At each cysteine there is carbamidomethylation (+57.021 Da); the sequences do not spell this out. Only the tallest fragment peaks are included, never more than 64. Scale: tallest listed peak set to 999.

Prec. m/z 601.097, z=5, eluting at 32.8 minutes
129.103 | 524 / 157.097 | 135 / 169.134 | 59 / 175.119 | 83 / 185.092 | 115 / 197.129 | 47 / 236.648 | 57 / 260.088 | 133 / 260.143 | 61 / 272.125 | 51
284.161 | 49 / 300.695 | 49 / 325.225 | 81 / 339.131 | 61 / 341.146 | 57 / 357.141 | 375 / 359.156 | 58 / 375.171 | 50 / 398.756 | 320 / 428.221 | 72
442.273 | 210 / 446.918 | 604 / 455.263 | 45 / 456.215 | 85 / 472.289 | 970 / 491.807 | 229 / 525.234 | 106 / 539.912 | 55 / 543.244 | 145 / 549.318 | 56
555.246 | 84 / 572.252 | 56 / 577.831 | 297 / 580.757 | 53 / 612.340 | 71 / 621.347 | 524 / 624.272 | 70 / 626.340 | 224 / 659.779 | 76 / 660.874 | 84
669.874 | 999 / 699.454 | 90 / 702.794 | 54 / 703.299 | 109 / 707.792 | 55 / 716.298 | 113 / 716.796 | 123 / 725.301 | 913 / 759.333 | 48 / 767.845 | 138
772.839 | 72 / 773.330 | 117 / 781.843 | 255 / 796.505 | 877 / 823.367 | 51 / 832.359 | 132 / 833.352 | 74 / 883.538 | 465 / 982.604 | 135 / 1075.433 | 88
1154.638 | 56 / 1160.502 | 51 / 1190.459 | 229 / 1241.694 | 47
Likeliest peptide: MKDNEEREQSSDLTPSGDVSPVKPLSR
How sure: very strong, 99%
Intensity explained: 82% | Backbone bonds with an ion: 17 of 26 | Observed mass: 3000.449 Da
Assignments: {"y1": 175.12, "y4": 472.29, "y4++": 236.65, "y5++": 300.70, "y6": 699.45, "y7": 796.51, "y7++": 398.76, "y8": 883.54, "y8++": 442.27, "y9": 982.60, "y9++": 491.81, "y10++": 549.32, "y11++": 577.83, "y12": 1241.69, "y12++": 621.35, "y13++": 669.87, "y13+++": 446.92, "b2": 260.14, "b3": 375.17, "b9": 1160.50, "b9++": 580.76, "b10++": 624.27, "b12++": 725.30, "b13++": 781.84, "b14++": 832.36, "b14+++": 555.25, "y4-NH3": 455.26, "y12-H2O++": 612.34, "y13-H2O++": 660.87, "b12-H2O++": 716.30, "b13-H2O++": 772.84, "b13-NH3++": 773.33, "b14-H2O++": 823.37, "internal PS-CO": 157.10, "internal PV-CO": 169.13, "internal PS": 185.09, "internal PV": 197.13, "internal SGD": 260.09, "internal GDV": 272.13, "internal VSP": 284.16, "internal PVK": 325.23, "internal PSGD": 357.14, "internal SGDV": 359.16, "internal PSGDVS": 543.24, "b12-H2O++ isotope": 716.80}

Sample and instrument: The sample under study is from Homo sapiens. Enzyme used for proteolysis: trypsin. Fragmentation | HCD.